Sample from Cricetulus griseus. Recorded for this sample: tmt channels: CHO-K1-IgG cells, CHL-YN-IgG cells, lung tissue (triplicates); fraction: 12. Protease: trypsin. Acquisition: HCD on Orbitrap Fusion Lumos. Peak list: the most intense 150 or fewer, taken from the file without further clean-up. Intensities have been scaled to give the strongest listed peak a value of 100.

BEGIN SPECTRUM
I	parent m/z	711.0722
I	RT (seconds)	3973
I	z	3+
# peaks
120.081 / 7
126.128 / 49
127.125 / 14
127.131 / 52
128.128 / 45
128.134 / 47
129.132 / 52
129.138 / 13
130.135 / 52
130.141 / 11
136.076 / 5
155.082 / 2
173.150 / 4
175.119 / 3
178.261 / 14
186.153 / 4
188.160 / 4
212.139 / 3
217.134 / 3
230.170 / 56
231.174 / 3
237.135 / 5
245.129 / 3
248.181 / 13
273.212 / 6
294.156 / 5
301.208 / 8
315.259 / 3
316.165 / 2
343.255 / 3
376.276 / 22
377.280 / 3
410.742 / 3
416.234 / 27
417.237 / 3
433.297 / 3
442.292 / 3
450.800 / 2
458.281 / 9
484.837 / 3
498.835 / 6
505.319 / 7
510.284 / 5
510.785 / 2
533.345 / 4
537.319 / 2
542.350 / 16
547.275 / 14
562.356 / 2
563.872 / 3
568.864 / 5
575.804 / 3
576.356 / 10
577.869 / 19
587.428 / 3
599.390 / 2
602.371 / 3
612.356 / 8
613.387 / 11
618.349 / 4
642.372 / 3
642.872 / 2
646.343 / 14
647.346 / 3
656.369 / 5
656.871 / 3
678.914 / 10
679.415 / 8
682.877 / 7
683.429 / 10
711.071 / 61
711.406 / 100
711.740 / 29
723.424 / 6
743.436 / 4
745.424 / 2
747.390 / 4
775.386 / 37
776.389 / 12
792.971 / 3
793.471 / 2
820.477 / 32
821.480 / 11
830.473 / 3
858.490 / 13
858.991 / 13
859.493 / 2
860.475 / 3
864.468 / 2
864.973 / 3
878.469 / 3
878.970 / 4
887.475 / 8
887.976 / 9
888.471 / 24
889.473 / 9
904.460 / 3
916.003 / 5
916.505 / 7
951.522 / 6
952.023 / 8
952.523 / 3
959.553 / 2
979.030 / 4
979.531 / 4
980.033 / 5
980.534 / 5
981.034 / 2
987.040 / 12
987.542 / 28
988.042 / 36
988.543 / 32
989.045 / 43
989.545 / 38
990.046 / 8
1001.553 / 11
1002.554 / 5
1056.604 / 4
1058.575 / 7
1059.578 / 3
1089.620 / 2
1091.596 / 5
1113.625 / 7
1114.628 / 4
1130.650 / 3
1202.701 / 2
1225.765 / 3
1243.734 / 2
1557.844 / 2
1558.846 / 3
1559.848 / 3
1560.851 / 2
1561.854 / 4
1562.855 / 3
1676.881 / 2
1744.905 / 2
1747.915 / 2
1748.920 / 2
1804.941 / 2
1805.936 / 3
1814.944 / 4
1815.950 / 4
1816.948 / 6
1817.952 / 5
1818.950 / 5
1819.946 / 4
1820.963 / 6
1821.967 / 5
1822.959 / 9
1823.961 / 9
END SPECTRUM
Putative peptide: (tmt)-ADMVELLGPRPFAEK(tmt)
Certainty: high, 99%
Modifications: a TMT 6/10/11-plex tag on the N-terminus and a TMT 6/10/11-plex tag on K15 | Molecular formula: C91[13C]8H161N21[15N]2O26S | Share of listed intensity explained: 63% | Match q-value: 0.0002 | Order taken from the database: P9-R10
Assignments: 376.276 -> y1; 505.319 -> y2; 576.356 -> y3; 723.424 -> y4; 820.477 -> y5; 410.742 -> y5 2+; 537.319 -> y7 2+; 1130.650 -> y8; 1243.734 -> y9; 678.914 -> y10 2+; 743.436 -> y11 2+; 792.971 -> y12 2+; 858.490 -> y13 2+; 916.003 -> y14 2+; 301.208 -> b1; 416.234 -> b2; 547.275 -> b3; 646.343 -> b4; 775.386 -> b5; 888.471 -> b6; 1001.553 -> b7; 1058.575 -> b8; 656.369 -> b10 2+; 878.469 -> b14 2+; 959.553 -> y6-NH3; 1056.604 -> y7-NH3; 1113.625 -> y8-NH3; 273.212 -> a1; 618.349 -> a4; 747.390 -> a5; 860.475 -> a6; 711.071 -> prec 3+; 316.165 -> internal PFA; 120.081 -> F immonium; 230.170 -> tag ion; 126.128 -> reporter; 127.125 -> reporter; 127.131 -> reporter; 128.128 -> reporter; 128.134 -> reporter; 129.132 -> reporter; 129.138 -> reporter; 130.135 -> reporter; 130.141 -> reporter; 231.174 -> tag ion isotope; 377.280 -> y1 isotope; 417.237 -> b2 isotope; 647.346 -> b4 isotope; 656.871 -> b10 2+ isotope; 679.415 -> y10 2+ isotope; 711.406 -> prec 3+ isotope; 711.740 -> prec 3+ 2nd isotope; 776.389 -> b5 isotope; 793.471 -> y12 2+ isotope; 821.480 -> y5 isotope; 858.991 -> y13 2+ isotope; 859.493 -> y13 2+ 2nd isotope; 878.970 -> b14 2+ isotope; 889.473 -> b6 isotope; 916.505 -> y14 2+ isotope; 1002.554 -> b7 isotope; 1059.578 -> b8 isotope; 1114.628 -> y8-NH3 isotope